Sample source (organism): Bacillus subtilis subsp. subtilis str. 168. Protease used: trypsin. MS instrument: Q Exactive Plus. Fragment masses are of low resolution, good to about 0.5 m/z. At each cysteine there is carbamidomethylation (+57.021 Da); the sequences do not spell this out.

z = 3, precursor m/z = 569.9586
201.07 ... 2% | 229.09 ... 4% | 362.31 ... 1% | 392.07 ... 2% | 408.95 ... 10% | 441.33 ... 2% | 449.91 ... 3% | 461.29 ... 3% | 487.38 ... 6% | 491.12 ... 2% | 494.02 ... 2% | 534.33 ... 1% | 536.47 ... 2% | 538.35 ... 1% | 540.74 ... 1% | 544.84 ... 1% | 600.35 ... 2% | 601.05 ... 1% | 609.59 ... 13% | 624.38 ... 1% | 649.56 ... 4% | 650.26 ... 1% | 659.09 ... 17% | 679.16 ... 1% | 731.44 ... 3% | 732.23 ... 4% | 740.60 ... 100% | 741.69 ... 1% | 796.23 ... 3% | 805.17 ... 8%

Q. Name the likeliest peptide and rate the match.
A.
1) VEYVEDNKGNVVSQK (99%)

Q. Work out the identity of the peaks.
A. y4 at 461.29; y7 at 731.44; y9²⁺ at 487.38; y11²⁺ at 609.59; y12²⁺ at 659.09; y13²⁺ at 740.60; y14²⁺ at 805.17; b2 at 229.09; b3 at 392.07; y11-H2O²⁺ at 600.35

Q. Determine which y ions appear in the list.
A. y4, y7, y9, y11, y12, y13 and y14.

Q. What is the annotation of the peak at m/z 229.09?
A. The ion b2 gives the peak at m/z 229.09; it corresponds to the first 2 residues (VE), charge 1+.

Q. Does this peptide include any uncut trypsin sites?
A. The number of missed sites is 1: after K8.

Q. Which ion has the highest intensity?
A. At m/z 740.60 the ion is y13²⁺, which denotes the last 13 residues (YVEDNKGNVVSQK), charge 2+.